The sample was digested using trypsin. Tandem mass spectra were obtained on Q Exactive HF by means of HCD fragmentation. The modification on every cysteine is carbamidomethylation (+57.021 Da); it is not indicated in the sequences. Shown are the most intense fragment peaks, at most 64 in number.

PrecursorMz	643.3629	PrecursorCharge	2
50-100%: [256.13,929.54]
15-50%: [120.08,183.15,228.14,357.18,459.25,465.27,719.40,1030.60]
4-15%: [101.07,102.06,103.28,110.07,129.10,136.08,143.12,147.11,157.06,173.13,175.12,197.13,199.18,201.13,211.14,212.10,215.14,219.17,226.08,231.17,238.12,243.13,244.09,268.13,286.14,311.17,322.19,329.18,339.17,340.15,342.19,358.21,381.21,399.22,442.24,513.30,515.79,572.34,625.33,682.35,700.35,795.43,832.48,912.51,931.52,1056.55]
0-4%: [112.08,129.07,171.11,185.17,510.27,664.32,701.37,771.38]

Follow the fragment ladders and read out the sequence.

The precursor, m/z 643.3629 with charge state 2+, has neutral mass 1284.711 Da.

In the y series, reading runs from the C-terminus and begins at water plus a proton (19.018):
y1 175.12: +156.10 = R
y2 322.19: +147.07 = F
y3 459.25: +137.06 = H
y4 572.34: +113.09 = L/I
y5 719.40: +147.06 = F
y6 832.48: +113.08 = L/I
y7 929.54: +97.06 = P
y8 1030.60: +101.06 = T
Taking the last y ion from MH+ leaves 255.12 = residues left unassigned

The b-ion series, read from the N-terminus, with a start of 1.007 (one proton):
b1 157.06: +156.05 = Q with the terminal +27.99
b2 256.13: +99.07 = V
b3 357.18: +101.05 = T

Peptide match [+27.9949]-QVTPLFIHFR; calc. mass 1284.698 Da. The steps do not tell L from I, so the letters chosen there are not shown by the ladders.

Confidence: probable, 90%
Assigned peaks:
101.07	Q immonium
110.07	H immonium
120.08	F immonium
129.07	a1
157.06	b1
173.13	int. VT-CO
175.12	y1
183.15	int. PL-CO
201.13	int. VT
211.14	int. PL
228.14	a2
238.12	b2-H2O
256.13	b2
322.19	y2
329.18	a3
339.17	b3-H2O
340.15	b3-NH3
357.18	b3
459.25	y3
465.27	y7^2
515.79	y8^2
572.34	y4
719.40	y5
832.48	y6
912.51	y7-NH3
929.54	y7
1030.60	y8